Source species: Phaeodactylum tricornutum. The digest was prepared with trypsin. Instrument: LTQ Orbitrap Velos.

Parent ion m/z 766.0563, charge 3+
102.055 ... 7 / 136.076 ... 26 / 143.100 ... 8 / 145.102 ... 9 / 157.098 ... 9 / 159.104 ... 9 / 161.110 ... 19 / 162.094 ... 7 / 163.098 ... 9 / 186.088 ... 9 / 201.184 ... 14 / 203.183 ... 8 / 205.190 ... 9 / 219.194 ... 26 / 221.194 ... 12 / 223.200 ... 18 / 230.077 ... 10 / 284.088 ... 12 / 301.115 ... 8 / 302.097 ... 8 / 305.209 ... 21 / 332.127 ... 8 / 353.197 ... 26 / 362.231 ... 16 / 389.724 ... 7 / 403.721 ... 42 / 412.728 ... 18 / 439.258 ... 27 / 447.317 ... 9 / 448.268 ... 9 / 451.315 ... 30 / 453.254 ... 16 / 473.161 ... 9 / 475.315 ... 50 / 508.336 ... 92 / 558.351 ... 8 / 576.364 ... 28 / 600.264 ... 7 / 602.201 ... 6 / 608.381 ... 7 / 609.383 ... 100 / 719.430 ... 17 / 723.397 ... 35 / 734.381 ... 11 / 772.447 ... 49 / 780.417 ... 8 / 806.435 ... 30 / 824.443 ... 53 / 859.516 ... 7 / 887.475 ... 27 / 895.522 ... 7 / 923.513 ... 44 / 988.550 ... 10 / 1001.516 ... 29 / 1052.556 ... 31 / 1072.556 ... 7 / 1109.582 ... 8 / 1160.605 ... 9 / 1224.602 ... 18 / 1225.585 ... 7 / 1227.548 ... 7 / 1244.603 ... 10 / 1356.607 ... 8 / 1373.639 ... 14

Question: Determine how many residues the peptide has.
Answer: 16 amino acid residues.

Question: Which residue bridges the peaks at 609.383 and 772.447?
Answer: A residue mass of 163.063, that of tyrosine (Y), matches the observed gap of 163.064.

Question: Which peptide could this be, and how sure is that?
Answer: (+304.21)-GITM(+15.99)TVEGDANDYTGK(+304.21), probability 0.99

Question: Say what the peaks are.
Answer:
y3 609.38
y2 508.34
b5 824.44
b2 475.32
y4 772.45
b6 923.51
b4 723.40
b7 1052.56
b5-H2O 806.44
y1 451.32
y6 1001.52
b3 576.36
y5 887.48
imm(Y) 136.08
whole tag 305.21
b9 1224.60
b1 362.23
y10 1373.64
int EGD-H2O 284.09
int ND 230.08
y9 1244.60
b7-CH4SO 988.55
b9-CH4SO 1160.61
int AN 186.09
a2 447.32
int DAN 301.12
int EGD 302.10
b3-H2O 558.35
y10-NH3 1356.61
b8 1109.58
a6 895.52
imm(E) 102.06
y7 1072.56
b6-CH4SO 859.52